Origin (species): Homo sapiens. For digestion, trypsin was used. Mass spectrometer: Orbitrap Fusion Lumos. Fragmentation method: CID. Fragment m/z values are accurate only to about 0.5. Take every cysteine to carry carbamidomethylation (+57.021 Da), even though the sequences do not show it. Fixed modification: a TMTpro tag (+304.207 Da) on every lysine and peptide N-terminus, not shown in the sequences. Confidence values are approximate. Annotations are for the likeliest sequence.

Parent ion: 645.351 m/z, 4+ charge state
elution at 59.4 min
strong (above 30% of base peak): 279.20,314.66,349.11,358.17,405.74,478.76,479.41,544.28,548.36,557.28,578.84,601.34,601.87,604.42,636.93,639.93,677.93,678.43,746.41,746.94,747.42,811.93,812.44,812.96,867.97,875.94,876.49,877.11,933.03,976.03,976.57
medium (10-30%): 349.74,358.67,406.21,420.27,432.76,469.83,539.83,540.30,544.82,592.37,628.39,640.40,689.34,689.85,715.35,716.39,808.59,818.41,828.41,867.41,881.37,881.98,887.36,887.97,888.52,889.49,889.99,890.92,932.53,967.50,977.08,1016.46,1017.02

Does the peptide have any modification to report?
No, none to report.

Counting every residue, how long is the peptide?
Residues: 18.

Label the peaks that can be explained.
m/z 812.44: y12++
m/z 478.76: b6++
m/z 746.41: y11++
m/z 639.93: y9++
m/z 875.94: y13++
m/z 358.17: b4++
m/z 601.34: b8++
m/z 544.28: b7++
m/z 279.20: b2++
m/z 976.03: y15++
m/z 557.28: b2
m/z 314.66: b3++
m/z 689.34: y10++
m/z 420.27: b1
m/z 539.83: y7++
m/z 432.76: y5++
m/z 628.39: b3
m/z 932.53: y14++
m/z 715.35: b4
m/z 828.41: b5

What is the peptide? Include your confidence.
{"DHASIQMNVAEVDKVTGR": 0.99}

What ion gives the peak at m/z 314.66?
The peak at m/z 314.66 comes from b3++, that is, the first 3 residues (DHA), charge 2+.

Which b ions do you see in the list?
b1, b2, b3, b4, b5, b6, b7 and b8.

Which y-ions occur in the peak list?
y5, y7, y9, y10, y11, y12, y13, y14 and y15.